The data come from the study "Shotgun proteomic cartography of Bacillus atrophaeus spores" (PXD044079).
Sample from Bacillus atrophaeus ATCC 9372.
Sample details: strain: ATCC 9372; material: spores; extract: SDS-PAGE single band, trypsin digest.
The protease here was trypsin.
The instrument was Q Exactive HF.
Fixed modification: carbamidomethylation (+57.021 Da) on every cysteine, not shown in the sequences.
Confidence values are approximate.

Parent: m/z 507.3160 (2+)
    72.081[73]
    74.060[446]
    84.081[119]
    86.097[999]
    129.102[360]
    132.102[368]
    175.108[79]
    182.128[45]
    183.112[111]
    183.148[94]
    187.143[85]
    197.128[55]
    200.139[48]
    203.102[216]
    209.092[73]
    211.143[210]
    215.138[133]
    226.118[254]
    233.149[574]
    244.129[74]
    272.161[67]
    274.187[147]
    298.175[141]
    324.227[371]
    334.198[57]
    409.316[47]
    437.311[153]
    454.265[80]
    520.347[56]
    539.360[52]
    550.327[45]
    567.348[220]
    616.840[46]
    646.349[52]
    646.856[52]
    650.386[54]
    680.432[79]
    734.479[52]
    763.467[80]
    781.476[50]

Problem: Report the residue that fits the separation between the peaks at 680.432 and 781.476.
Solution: Peak-to-peak difference 101.044; matches threonine (T), residue mass 101.048.

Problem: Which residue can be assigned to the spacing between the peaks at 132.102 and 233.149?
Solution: It works out to 101.047, which fits threonine (T) (residue mass 101.048).

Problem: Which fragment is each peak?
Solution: y1 +L = 132.102, y2 +T = 233.149, y3 +T = 334.198, b2 +DK = 244.129, b4 +PI = 454.265, b5 +I = 567.348, b6 +L = 680.432, b7 +T = 781.476, y2-H2O = 215.138, b2-H2O = 226.118, b5-NH3 = 550.327, b7-H2O = 763.467, TT-CO internal = 175.108, PI-CO internal = 183.148, TT internal = 203.102, PI internal = 211.143, PII internal = 324.227, PIIL internal = 437.311, imm T = 74.060, imm K-NH3 = 84.081, imm L/I = 86.097

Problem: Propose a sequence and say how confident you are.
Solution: {"DKPIILTTL": "98%"}

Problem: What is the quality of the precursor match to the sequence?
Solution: Theoretical m/z 507.3157; mass error +0.6 ppm.